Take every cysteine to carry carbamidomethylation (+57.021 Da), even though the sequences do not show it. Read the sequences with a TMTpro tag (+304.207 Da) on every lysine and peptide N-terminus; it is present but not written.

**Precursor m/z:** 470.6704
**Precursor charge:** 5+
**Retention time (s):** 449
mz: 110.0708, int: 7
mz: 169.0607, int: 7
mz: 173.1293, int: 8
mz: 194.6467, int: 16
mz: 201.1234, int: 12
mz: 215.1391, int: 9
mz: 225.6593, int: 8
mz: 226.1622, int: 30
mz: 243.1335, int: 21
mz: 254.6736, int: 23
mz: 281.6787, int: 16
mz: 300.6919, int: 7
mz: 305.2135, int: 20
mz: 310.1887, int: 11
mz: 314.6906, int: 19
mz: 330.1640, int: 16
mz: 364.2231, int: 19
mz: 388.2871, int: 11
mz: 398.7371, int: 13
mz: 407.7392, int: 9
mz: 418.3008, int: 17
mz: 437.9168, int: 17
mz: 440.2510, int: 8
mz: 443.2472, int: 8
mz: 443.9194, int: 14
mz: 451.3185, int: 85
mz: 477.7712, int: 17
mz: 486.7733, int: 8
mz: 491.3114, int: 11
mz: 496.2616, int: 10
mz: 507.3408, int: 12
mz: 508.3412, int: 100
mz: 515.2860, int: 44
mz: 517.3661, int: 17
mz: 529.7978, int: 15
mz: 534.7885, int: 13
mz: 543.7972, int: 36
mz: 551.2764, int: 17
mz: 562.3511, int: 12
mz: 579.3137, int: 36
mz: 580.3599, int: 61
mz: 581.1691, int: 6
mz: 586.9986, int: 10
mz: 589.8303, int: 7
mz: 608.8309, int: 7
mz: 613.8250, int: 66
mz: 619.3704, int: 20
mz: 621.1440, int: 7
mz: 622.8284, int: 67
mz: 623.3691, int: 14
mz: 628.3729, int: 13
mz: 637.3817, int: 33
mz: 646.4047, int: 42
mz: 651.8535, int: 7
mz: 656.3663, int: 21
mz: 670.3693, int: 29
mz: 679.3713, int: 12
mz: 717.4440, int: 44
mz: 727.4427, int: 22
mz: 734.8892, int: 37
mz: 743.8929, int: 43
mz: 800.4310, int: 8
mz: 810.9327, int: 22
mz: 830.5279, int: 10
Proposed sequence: VSHVSTGGGASLELLEGK
P(correct): 0.99
Competing matches: none
PTMs: only the fixed ones
Molecular formula: C90[13C]14H175N23[15N]4O33
Theoretical neutral mass: 2348.3197 Da
Backbone bonds with an ion: 15 of 17
Order not shown by the fragments: V1-S2, T6-G7
Explained peaks: immonium H 110.0708; int. SL-CO 173.1293; int. SL 201.1234; int. LE-CO 215.1391; y1++ 226.1622; int. LE 243.1335; y2++ 254.6736; intact tag 305.2135; y3-H2O++ 310.1887; b3++ 314.6906; int. SLE 330.1640; b4++ 364.2231; b5-H2O++ 398.7371; b5++ 407.7392; int. SLEL 443.2472; y1 451.3185; b7-H2O++ 477.7712; b7++ 486.7733; b2 491.3114; y2 508.3412; b8++ 515.2860; b9-H2O++ 534.7885; b9++ 543.7972; b10++ 579.3137; b11-H2O++ 613.8250; y3-H2O 619.3704; b11++ 622.8284; y9-H2O++ 623.3691; b3 628.3729; y3 637.3817; b12-H2O++ 670.3693; b12++ 679.3713; b4 727.4427; b13-H2O++ 734.8892; b13++ 743.8929; b14++ 800.4310

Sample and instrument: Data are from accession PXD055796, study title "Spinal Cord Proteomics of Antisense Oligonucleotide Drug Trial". The biological material was derived from Homo sapiens. Conditions of this sample: run type: fraction series; material: spinal cord tissue; extract: high-pH reversed-phase peptide fraction; fraction: 87. Proteins were proteolysed with trypsin. Acquisition: HCD on Orbitrap Astral.